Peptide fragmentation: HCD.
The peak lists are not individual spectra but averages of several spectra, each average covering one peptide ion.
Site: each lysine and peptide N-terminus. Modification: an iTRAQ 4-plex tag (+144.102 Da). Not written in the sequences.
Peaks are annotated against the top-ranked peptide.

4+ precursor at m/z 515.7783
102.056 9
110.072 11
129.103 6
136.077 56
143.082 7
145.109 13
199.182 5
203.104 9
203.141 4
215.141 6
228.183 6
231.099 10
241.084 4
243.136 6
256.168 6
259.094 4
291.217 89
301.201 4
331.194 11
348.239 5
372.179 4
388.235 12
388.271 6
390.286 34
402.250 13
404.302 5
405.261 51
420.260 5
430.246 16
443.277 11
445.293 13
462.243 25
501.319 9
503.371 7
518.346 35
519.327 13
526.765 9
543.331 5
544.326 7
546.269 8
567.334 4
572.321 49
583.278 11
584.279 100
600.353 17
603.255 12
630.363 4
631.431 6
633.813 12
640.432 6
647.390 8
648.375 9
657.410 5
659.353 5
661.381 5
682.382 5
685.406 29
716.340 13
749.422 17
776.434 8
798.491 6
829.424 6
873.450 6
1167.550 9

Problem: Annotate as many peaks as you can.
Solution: 102.056 immonium E; 136.077 immonium Y; 145.109 cleaved tag; 291.217 y1; 331.194 b3++; 388.235 y2-NH3; 405.261 y2; 462.243 b5++; 501.319 y3-NH3; 518.346 y3; 526.765 b6++; 584.279 b7++; 631.431 y4; 633.813 b8++; 661.381 b3; 1167.550 b7

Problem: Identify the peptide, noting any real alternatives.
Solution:
1. KEDFDEDVYIINK [0.99]